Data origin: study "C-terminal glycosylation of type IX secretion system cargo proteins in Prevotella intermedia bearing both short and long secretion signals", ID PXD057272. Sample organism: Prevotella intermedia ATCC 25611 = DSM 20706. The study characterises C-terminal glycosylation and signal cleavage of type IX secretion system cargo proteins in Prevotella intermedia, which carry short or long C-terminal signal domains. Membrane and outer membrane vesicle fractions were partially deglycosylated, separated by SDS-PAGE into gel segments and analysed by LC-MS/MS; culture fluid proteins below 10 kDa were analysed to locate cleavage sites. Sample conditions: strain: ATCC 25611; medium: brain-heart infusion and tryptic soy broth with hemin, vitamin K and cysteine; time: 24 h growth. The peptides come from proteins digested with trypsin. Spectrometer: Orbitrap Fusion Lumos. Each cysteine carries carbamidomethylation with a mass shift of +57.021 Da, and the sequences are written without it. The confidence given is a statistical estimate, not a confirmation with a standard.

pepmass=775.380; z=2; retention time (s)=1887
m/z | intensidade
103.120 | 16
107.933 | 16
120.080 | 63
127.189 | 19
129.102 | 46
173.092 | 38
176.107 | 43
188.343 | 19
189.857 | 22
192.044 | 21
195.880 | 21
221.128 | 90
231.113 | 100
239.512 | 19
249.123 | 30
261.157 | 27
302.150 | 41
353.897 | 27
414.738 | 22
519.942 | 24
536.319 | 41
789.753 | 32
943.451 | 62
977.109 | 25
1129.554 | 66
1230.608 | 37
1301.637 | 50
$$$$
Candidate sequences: {"FTATSVEDYKFNK": 0.99}
Modified residues: none | Elemental formula: C71H104N16O23 | Theoretical neutral mass: 1548.7460 Da | Matched intensity: 68% | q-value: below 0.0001 | Observed mass: 1548.745 Da | Residues whose order the peaks leave open: F1-T2, S5-V6, E7-Y9, K10-F11, N12-K13
Ions assigned: {"120.080": "immonium F", "129.102": "y1-H2O", "173.092": "int. TA", "221.128": "a2", "231.113": "b2-H2O", "249.123": "b2", "261.157": "y2", "302.150": "b3-H2O", "536.319": "y4", "943.451": "y7", "1129.554": "y9", "1230.608": "y10", "1301.637": "y11"}